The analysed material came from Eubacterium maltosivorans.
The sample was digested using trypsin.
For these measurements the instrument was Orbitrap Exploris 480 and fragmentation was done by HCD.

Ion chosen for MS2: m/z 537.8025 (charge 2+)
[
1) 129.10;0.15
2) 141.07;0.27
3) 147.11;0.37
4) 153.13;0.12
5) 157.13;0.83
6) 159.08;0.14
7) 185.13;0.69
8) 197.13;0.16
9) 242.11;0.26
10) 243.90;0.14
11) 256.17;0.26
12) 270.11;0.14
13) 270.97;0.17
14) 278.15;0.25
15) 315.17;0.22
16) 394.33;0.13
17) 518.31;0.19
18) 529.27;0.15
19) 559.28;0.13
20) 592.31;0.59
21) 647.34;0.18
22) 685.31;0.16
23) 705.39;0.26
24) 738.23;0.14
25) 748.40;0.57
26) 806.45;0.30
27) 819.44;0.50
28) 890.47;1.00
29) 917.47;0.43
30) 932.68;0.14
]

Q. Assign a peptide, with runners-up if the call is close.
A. ALAATEVIMR
Estimated probability: 99%

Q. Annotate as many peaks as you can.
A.
- 518.31: y4
- 748.40: y6
- 819.44: y7
- 890.47: y8
- 185.13: b2
- 256.17: b3
- 157.13: a2

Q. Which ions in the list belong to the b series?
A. b2 and b3.

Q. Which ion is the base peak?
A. The ion y8 accounts for m/z 890.47: the last 8 residues (AATEVIMR), charge 1+.

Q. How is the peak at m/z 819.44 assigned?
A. At m/z 819.44: y7, corresponding to the last 7 residues (ATEVIMR), charge 1+.

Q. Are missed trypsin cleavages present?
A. No missed sites.